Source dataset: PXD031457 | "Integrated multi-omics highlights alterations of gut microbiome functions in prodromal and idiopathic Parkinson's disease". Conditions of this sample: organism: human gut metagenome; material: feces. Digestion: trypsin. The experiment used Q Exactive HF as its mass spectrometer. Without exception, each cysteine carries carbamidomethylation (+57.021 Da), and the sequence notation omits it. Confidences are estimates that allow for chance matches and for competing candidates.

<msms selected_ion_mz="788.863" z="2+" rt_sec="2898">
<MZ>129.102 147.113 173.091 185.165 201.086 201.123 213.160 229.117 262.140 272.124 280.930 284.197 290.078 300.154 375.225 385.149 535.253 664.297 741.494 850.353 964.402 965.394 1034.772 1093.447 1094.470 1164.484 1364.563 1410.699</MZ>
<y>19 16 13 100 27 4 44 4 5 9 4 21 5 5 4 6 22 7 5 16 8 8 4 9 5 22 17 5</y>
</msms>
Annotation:
147.11 → y(1) +K
262.14 → y(2) +D
375.23 → y(3) +L
535.25 → y(4) +C
664.30 → y(5) +E
850.35 → y(7) +GE
964.40 → y(8) +N
1093.45 → y(9) +E
1164.48 → y(10) +A
1364.56 → y(12) +AE
213.16 → b(2) +VI
284.20 → b(3) +A
129.10 → y(1)-H2O
185.17 → a(2)
173.09 → internal AE-CO
201.09 → internal AE
201.12 → internal LD-CO
229.12 → internal LD
272.12 → internal AEA
290.08 → internal EC
965.39 → y(8) 13C
Proposed peptide: VIAEAENGEECLDK (0.99)
Mods: only the fixed ones
Elemental formula: C64H105N17O27S
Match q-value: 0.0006
Neutral mass: 1575.711 Da
Stretches of unproven order: V1-I2, G8-E9